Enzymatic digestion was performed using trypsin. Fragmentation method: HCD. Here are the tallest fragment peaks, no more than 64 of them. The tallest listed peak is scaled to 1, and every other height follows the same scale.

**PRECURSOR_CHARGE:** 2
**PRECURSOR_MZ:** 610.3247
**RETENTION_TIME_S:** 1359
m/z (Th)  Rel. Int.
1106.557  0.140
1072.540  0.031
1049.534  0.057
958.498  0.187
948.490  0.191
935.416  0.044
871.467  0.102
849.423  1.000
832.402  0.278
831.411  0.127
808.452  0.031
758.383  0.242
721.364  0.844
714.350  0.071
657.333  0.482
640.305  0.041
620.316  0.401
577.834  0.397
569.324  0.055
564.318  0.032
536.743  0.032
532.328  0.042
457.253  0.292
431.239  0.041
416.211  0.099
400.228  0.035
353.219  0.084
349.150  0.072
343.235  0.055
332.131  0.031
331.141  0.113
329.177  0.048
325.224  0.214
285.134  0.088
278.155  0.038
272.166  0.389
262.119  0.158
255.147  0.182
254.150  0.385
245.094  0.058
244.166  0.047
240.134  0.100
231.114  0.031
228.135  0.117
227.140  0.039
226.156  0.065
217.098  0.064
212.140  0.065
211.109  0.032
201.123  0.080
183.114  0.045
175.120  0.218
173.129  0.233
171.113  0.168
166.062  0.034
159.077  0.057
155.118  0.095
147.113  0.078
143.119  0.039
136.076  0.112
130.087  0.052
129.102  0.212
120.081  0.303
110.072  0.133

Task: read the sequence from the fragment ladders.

For the precursor at m/z 610.3247 in charge state 2+, the neutral mass is 1218.635 Da.

y ions, from the C-terminus, starting at water plus a proton (19.018):
y1 175.120: +156.102 = R
y3 400.228: +225.108 = a gap that may be P + Q (this step gives no order)
y4 457.253: +57.025 = G
y5 620.316: +163.063 = Y
y6 721.364: +101.048 = T
y7 849.423: +128.059 = Q
y9 1049.534: +200.111 = a gap that may be L/I + S, or T + V (this step gives no order)
y10 1106.557: +57.023 = G
Difference between MH+ and the last y ion: 113.09 = L/I

That gives LG<200.111>QTYG<225.108>R; these steps do not settle the rest. L = Leu or Ile.

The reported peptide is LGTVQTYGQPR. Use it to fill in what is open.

200.111 = TV (calculated 200.116)
225.108 = QP (calculated 225.111)
Calculated mass 1218.636 Da; observed 1218.635 Da.

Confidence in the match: 0.99
Peak assignments:
849.423	y7
721.364	y6
620.316	y5
254.150	b3-H2O
457.253	y4
832.402	y7-NH3
173.129	int TV-CO
175.120	y1
255.147	y2-NH3
171.113	b2
1106.557	y10
831.411	y7-H2O
228.135	int VQ
136.076	imm. Y
416.211	y7-H2O++
353.219	b4-H2O
201.123	int TV
349.150	int YGQ
159.077	int GT
1049.534	y9
244.166	a3
183.114	int TV-H2O
143.119	a2
400.228	y3